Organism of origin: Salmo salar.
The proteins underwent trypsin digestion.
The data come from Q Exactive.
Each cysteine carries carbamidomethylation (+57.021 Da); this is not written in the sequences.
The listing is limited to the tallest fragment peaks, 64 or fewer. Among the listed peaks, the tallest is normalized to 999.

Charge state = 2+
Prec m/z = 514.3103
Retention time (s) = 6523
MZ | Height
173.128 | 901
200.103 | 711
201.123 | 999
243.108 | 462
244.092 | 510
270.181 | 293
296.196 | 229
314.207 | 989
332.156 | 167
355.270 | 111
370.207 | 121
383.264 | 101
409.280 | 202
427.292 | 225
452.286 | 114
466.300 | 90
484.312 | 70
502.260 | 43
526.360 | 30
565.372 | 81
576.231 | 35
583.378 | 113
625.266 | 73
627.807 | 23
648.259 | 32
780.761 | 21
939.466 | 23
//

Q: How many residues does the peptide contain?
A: Its length is 10 residues.

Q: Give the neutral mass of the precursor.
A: Take the m/z, subtract 1.00728, multiply what remains by 2, and you get 1026.606 Da.

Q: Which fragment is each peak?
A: 332.156 [y3 +AQN], 502.260 [y5 +GL], 201.123 [b2 +SL], 314.207 [b3 +I], 427.292 [b4 +L], 526.360 [b5 +V], 583.378 [b6 +G], 243.108 [y2-H2O], 244.092 [y2-NH3], 296.196 [b3-H2O], 409.280 [b4-H2O], 565.372 [b6-H2O], 173.128 [a2], 200.103 [internal AQ], 270.181 [internal LVG], 370.207 [internal GLAQ], 383.264 [internal ILVG]

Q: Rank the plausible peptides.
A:
  SLILVGLAQN, high, 99%

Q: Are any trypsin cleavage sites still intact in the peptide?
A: None were missed.